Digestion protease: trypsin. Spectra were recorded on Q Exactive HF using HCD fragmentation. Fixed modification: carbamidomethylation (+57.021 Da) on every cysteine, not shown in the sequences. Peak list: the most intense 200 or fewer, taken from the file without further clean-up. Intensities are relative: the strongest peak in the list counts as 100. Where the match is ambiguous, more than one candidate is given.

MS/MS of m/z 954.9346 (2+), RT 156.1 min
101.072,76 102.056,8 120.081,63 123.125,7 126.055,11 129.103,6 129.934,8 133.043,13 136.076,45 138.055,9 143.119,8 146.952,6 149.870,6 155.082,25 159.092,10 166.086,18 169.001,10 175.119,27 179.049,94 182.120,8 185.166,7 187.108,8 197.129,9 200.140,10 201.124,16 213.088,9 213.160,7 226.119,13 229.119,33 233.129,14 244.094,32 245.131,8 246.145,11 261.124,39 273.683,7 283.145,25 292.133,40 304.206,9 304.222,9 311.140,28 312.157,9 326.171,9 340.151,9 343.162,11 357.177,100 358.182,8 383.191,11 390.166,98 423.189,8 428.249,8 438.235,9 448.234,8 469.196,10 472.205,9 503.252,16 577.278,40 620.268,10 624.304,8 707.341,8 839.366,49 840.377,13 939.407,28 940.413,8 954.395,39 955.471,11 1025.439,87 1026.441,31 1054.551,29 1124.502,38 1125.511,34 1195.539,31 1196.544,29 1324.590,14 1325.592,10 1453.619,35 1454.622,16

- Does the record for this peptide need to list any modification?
  No, none.

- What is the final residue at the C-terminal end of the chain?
  R (arginine).

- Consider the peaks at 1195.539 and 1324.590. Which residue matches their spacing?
  The step is 129.051; glutamate (E) has residue mass 129.043 and matches it.

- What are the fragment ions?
  * 175.119 = y1 +R
* 448.234 = y3 +CI
* 577.278 = y4 +E
* 839.366 = y6 +FD
* 1025.439 = y8 +AD
* 1124.502 = y9 +V
* 1195.539 = y10 +A
* 1324.590 = y11 +E
* 1453.619 = y12 +E
* 229.119 = b2 +LD
* 357.177 = b3 +Q
* 340.151 = b3-NH3
* 438.235 = b4-H2O
* 201.124 = a2
* 343.162 = DQV internal
* 472.205 = DQVE internal
* 101.072 = immonium Q
* 102.056 = immonium E
* 120.081 = immonium F
* 133.043 = immonium C(cam)
* 358.182 = b3 isotope
* 840.377 = y6 isotope
* 1026.441 = y8 isotope
* 1125.511 = y9 isotope
* 1196.544 = y10 isotope
* 1325.592 = y11 isotope
* 1454.622 = y12 isotope

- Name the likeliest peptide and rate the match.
  LDQVEEAVADFDECIR (99%)

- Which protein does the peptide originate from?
  Mitochondrial import receptor subunit TOM70 (TOMM70, O94826), residues 414 to 429.

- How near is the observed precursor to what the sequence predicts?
  The theoretical m/z is 954.9358, which gives an error of -1.3 ppm.

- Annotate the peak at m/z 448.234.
  m/z 448.234 = y3; the last 3 residues (CIR), charge 1+.